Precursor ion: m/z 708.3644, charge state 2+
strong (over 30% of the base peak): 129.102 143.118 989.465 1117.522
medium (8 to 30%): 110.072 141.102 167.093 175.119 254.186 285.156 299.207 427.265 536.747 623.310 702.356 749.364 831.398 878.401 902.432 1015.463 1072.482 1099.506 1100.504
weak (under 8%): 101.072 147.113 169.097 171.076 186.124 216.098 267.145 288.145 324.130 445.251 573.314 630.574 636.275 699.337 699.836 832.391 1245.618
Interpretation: (cam)-LKQSAEEQAQAR, 85%
Modified residues: carbamidomethylation on the N-terminus | Monoisotopic mass: 1414.7165 Da | Precursor error: -1.6 ppm | Protein match: Plectin (PLEC, Q15149) | Position in protein: 2254-2265 | Taxon: Homo sapiens | Precursor neutral mass: 1414.714 Da | Order not shown by the fragments: A9-A11
Matched peaks:
143.118 a1
1117.522 y10
989.465 y9
1100.504 y10-17
299.207 b2
175.119 y1
902.432 y8
623.310 y11(2+)
831.398 y7
702.356 y6
427.265 b3
1099.506 y10-18
573.314 y5
1245.618 y11
101.072 immonium Q
445.251 y4
216.098 int. QS

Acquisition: organism=Homo sapiens. Conditions of this sample: strain: HBLAK; material: cultured cells; genotype: empty vector control; health: benign urothelial; medium: CnT-Prime epithelial culture medium. Digestion: trypsin. For these measurements the instrument was Q Exactive and fragmentation was done by HCD.